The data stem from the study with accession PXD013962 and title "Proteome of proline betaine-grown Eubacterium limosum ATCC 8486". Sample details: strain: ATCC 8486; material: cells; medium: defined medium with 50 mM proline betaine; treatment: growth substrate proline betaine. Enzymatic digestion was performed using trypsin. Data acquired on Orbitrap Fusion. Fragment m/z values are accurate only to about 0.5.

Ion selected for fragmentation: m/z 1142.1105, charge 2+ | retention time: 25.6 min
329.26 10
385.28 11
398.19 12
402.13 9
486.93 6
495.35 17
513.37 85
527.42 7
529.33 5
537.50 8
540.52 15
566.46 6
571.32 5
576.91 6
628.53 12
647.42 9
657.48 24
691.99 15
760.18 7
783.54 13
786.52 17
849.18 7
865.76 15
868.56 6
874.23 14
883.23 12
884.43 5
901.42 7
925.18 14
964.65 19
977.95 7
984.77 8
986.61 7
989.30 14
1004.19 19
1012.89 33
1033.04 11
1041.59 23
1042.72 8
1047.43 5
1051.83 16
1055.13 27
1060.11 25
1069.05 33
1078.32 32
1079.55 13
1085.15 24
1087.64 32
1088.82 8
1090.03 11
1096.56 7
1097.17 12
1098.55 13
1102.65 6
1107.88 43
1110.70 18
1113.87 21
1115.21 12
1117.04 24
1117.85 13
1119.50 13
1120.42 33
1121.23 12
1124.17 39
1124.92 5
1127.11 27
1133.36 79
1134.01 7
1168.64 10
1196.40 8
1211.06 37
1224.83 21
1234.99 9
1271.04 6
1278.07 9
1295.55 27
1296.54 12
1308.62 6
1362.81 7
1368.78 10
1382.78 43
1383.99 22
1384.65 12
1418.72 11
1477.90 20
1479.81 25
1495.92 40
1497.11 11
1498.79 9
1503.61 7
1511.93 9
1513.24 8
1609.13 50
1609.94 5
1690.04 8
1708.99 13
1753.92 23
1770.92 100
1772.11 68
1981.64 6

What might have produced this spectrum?
VC[Carbamidomethyl]GTTGVILSAHTSLGTDPIRK (secure, 99%)

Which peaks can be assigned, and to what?
495.35 is y4-H2O | 513.37 is y4 | 628.53 is y5 | 647.42 is a7 | 657.48 is b7-H2O | 691.99 is y13(2+) | 786.52 is y7 | 874.23 is y17-H2O(2+) | 883.23 is y17(2+) | 901.42 is b9 | 986.61 is y9 | 1012.89 is y20(2+) | 1041.59 is b11-H2O | 1042.72 is b11-H2O M+1 | 1069.05 is b21(2+) | 1087.64 is y10 | 1088.82 is y10 M+1 | 1133.36 is prec-H2O(2+) | 1168.64 is a12 | 1224.83 is y11 | 1382.78 is y13 | 1384.65 is b14 | 1477.90 is y14-H2O | 1479.81 is b15-H2O | 1495.92 is y14 | 1497.11 is y14 M+1 | 1609.13 is y15 | 1609.94 is y15 M+1 | 1690.04 is y16-H2O | 1770.92 is b18 | 1772.11 is b18 M+1

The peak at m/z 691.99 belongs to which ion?
That's y13(2+) at m/z 691.99, in other words the last 13 residues (SAHTSLGTDPIRK), charge 2+.

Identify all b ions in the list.
b9, b14, b18 and b21.

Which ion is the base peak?
m/z 1770.92, ion b18, the first 18 residues (VCGTTGVILSAHTSLGTD), charge 1+.